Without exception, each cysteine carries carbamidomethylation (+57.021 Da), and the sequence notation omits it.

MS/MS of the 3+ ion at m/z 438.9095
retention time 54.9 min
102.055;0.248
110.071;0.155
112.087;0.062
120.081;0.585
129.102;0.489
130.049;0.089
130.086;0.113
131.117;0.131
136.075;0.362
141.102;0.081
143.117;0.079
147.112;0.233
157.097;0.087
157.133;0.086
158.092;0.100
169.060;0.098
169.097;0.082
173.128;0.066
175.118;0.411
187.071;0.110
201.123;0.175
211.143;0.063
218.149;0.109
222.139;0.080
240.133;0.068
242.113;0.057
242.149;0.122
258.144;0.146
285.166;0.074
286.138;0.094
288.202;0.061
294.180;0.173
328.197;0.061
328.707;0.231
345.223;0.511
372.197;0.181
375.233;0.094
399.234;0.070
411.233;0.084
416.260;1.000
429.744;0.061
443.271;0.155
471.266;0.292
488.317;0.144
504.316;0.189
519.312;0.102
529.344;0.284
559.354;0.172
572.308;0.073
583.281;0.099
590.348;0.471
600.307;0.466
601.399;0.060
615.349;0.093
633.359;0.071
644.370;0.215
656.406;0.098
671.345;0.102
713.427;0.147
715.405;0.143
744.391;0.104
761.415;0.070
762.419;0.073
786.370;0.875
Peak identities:
y1	175.118
y2	288.202
y3	345.223
y4	416.260
y5	529.344
y6	644.370
y7	715.405
b2	285.166
b3	372.197
b4	471.266
b5	600.307
b6	671.345
b7	786.370
y1-NH3	158.092
y3-NH3	328.197
y4-NH3	399.234
b5-NH3	583.281
a4	443.271
int. AD	187.071
int. IAG	242.149
imm. E	102.055
imm. R-NH3	112.087
Peptide candidates:
  RQSVEADIAGLR 99%
Modified residues: none; Calculated mass: 1313.7052 Da; Error: +1.1 ppm; Matched intensity: 48%; Bonds covered: 10 of 11; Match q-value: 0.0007; Cleavage: one end was not made by the enzyme; Residues whose order the peaks leave open: R1-Q2

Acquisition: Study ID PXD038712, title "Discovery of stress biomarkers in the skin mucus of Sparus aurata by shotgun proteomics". The material is from Sparus aurata. The sample: material: skin mucus; treatment: hypoxia. Cleaved with trypsin. MS/MS acquired on Q Exactive.